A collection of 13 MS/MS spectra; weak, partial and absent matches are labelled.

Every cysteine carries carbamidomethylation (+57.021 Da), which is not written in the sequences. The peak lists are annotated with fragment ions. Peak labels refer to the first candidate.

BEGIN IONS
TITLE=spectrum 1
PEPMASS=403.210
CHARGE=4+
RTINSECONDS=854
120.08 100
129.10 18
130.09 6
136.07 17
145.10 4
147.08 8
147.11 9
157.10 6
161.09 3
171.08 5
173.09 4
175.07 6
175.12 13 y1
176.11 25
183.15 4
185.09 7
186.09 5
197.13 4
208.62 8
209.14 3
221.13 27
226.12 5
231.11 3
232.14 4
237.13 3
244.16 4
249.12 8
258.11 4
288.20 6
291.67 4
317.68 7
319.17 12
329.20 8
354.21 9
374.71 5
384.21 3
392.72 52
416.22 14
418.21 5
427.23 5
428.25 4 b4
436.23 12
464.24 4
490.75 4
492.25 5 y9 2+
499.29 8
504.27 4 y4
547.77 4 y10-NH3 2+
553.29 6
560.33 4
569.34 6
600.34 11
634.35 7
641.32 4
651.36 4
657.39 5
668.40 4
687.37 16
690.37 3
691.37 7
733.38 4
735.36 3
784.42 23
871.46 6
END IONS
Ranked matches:
1) KIDAAQGPSTHEISR (confidence 90%)
Chemical formula: C67H112N22O24 | Bond coverage: 4 of 14

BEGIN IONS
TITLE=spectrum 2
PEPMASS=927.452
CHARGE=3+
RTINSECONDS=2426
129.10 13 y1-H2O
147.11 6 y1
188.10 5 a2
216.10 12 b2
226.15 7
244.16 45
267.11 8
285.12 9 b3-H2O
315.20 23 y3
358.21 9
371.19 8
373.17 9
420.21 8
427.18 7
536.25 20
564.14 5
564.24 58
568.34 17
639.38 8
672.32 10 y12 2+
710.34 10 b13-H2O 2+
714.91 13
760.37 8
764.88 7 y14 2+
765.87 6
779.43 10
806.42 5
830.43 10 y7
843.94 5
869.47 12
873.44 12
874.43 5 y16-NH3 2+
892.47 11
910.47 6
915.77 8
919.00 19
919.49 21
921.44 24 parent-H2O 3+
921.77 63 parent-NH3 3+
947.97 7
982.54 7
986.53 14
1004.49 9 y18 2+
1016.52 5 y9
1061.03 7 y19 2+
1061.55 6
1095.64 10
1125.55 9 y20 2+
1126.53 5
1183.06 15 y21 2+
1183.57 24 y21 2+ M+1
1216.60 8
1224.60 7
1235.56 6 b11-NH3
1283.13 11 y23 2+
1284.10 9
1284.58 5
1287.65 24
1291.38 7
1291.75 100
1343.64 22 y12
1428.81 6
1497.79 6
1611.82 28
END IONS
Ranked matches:
1) QSSIDELNEHVGKPDDSVELCLPAK (confidence 85%)
2) QSSIDELNEHVGKPDDSVELCLAPK (confidence 5%)
Chemical formula: C117H190N32O44S | Bond coverage: 11 of 24

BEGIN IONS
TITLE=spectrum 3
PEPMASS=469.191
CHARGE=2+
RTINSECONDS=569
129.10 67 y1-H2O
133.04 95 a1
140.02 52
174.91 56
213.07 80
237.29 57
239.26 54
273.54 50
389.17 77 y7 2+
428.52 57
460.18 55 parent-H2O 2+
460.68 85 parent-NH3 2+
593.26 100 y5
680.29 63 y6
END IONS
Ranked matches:
1) CPSPDM[Oxidation]SK (confidence 90%)
Chemical formula: C36H60N10O15S2 | Bond coverage: 3 of 7

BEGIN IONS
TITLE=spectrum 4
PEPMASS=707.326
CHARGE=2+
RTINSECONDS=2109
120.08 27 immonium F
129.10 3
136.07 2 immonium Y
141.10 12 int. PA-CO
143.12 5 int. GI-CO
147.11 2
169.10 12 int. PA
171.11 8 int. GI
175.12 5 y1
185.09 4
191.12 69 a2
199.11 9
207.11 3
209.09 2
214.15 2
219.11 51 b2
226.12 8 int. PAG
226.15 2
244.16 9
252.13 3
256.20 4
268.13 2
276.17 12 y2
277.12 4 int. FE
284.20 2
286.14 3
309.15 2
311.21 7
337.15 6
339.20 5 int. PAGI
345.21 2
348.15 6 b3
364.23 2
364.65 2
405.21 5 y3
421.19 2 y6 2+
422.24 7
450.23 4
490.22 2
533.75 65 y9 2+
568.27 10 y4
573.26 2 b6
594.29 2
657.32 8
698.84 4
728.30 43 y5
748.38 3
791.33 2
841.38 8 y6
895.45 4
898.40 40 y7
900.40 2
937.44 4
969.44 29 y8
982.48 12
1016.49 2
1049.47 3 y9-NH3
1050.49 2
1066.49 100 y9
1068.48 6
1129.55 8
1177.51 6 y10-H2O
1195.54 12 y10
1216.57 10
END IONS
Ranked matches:
1) AFEPAGICYETR (confidence 99%)
Chemical formula: C62H92N16O20S | Bond coverage: 10 of 11

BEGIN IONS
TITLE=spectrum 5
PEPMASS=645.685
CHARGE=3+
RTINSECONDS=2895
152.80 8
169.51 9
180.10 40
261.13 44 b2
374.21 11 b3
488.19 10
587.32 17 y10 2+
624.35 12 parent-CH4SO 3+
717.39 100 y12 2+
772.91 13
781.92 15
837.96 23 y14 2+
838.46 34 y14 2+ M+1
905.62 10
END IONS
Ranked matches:
1) LM[Oxidation]LQPYYPGMIRPIAR (confidence 90%)
Chemical formula: C89H143N23O21S2 | Bond coverage: 4 of 15

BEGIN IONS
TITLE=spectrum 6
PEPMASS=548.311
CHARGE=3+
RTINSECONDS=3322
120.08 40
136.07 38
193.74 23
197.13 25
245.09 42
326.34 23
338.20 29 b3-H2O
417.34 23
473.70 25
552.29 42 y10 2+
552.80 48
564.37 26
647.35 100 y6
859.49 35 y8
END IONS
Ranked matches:
1) EILLAPM[Oxidation]IVSQSLGR (confidence 60%)
2) other (confidence 40%)

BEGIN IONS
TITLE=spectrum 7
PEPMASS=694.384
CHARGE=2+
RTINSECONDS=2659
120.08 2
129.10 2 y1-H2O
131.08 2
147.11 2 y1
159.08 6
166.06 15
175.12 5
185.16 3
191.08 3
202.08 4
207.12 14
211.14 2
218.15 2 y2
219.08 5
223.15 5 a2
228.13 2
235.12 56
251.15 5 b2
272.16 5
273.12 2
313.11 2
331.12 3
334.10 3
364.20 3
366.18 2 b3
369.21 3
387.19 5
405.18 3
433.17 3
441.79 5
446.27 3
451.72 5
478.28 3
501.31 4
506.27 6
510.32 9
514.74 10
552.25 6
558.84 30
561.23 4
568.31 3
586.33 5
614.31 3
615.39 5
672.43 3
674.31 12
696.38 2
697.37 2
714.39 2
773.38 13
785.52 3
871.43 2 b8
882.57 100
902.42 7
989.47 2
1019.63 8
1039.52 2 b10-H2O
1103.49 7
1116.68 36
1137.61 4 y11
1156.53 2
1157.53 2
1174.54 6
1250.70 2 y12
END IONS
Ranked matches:
1) HLDYASALVSIAK (confidence 90%)
Chemical formula: C63H102N16O19 | Bond coverage: 6 of 12

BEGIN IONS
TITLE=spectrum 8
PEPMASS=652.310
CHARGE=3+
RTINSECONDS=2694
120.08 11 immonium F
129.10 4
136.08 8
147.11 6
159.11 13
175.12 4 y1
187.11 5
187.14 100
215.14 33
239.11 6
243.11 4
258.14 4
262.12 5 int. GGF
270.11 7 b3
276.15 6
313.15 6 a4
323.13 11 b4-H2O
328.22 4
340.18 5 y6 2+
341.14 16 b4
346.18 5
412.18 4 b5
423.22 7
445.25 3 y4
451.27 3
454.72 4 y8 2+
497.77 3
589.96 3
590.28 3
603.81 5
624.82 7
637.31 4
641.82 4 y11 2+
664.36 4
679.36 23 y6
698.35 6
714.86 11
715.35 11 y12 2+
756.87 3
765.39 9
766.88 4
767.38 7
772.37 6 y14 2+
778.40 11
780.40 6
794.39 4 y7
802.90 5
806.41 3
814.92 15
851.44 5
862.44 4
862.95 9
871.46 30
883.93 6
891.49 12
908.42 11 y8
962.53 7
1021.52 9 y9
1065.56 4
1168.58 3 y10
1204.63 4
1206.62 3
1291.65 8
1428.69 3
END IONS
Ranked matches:
1) [Gln->pyro-Glu]-QASAAGGFNFLNDPHAQAR (confidence 99%)
Chemical formula: C85H123N27O27 | Bond coverage: 12 of 18

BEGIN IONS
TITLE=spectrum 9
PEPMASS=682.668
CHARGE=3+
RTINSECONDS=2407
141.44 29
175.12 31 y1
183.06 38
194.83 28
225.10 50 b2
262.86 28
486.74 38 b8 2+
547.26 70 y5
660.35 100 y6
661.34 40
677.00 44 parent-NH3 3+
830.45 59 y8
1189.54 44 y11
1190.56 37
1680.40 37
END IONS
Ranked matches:
1) HSLYDKLDEDGIISPGMR (confidence 90%)
Chemical formula: C88H140N24O30S | Bond coverage: 7 of 17

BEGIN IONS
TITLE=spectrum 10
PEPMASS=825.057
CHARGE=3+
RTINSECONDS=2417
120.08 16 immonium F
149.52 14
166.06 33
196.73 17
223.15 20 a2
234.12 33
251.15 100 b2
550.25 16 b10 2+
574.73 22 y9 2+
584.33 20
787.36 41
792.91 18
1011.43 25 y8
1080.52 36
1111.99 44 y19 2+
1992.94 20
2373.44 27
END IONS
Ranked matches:
1) LHGYIDQTNGILHFEDSNPM[Oxidation]R (confidence 60%)
2) other (confidence 40%)

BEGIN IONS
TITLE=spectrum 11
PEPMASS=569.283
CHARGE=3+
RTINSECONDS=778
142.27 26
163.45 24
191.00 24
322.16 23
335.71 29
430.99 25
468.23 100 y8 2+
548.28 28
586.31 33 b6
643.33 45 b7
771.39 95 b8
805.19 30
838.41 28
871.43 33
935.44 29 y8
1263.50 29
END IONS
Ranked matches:
1) RPGGFAGQPPQM[Oxidation]HGPR (confidence 90%)
Chemical formula: C73H112N26O20S | Bond coverage: 3 of 15

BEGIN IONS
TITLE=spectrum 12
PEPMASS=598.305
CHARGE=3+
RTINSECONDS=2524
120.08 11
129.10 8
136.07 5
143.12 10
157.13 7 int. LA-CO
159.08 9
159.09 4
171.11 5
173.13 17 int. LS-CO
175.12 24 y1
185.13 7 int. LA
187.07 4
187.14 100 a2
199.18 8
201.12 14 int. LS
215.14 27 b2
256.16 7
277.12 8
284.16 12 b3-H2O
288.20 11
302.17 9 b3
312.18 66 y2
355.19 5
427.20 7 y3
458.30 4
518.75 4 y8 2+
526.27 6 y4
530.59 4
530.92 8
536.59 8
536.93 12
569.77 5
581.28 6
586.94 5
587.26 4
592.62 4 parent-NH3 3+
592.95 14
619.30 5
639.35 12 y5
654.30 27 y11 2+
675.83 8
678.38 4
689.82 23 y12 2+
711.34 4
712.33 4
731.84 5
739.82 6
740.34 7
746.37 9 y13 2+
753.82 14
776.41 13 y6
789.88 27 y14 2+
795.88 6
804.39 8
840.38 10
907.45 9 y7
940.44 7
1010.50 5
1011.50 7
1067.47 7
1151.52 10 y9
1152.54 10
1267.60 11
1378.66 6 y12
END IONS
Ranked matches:
1) TLSLAGVDEMHLVDHR (confidence 99%)
Chemical formula: C76H125N23O25S | Bond coverage: 13 of 15

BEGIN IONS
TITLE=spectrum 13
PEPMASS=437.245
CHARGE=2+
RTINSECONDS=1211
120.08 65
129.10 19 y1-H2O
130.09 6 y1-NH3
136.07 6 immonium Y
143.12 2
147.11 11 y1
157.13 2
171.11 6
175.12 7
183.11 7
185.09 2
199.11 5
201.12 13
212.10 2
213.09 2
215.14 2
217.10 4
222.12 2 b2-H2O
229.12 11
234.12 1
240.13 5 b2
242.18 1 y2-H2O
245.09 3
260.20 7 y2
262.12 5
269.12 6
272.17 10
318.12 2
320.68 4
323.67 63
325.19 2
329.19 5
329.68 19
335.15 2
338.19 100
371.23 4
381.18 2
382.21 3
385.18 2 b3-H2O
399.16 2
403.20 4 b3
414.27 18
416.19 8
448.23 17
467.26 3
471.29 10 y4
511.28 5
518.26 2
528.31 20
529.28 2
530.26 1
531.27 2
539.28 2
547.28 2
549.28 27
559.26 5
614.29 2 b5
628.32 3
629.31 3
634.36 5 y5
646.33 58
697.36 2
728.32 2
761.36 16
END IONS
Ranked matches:
1) [Gln->pyro-Glu]-QKYPNLK (confidence 90%)
Chemical formula: C41H64N10O11 | Bond coverage: 4 of 6

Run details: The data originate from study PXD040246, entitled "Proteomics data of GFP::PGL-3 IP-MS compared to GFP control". Sample from Caenorhabditis elegans. Experimental condition: material: embryos; treatment: heat stress (26 °C); extract: GFP-Trap immunoprecipitation. Proteins were cut into peptides with trypsin. MS/MS on Orbitrap Exploris 480, fragmentation by HCD.